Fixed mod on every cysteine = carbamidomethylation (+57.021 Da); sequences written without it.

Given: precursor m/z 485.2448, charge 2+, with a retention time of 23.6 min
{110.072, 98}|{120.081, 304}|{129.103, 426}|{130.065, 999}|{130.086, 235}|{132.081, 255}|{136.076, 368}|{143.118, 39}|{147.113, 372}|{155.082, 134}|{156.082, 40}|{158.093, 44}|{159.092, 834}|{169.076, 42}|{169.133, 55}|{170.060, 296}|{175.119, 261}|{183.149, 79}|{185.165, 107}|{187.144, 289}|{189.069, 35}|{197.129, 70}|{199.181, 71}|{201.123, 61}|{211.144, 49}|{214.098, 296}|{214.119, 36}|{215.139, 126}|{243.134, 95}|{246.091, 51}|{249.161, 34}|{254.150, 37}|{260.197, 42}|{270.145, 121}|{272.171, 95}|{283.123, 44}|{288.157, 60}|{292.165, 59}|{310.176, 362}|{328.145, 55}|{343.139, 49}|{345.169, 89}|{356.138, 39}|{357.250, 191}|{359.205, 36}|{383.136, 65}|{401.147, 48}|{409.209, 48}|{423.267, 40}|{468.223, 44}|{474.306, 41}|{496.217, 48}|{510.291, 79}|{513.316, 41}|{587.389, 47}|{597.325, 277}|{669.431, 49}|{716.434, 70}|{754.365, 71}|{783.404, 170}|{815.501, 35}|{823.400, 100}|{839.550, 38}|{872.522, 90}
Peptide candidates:
* WWSSLYK (99%)
Elemental formula: C49H64N10O11; Calculated monoisotopic mass: 968.4756 Da; Intensity explained: 39%; Measured neutral mass: 968.475 Da
Labelled peaks:
| m/z | ion |
|---|---|
| 129.103 | y1-18 |
| 130.086 | y1-17 |
| 136.076 | immonium Y |
| 147.113 | y1 |
| 159.092 | immonium W |
| 270.145 | internal SSL-18 |
| 288.157 | internal SSL |
| 292.165 | y2-18 |
| 310.176 | y2 |
| 345.169 | a2 |
| 510.291 | y4 |
| 597.325 | y5 |
| 783.404 | y6 |

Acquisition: enzyme=trypsin. The spectra were recorded on Q Exactive.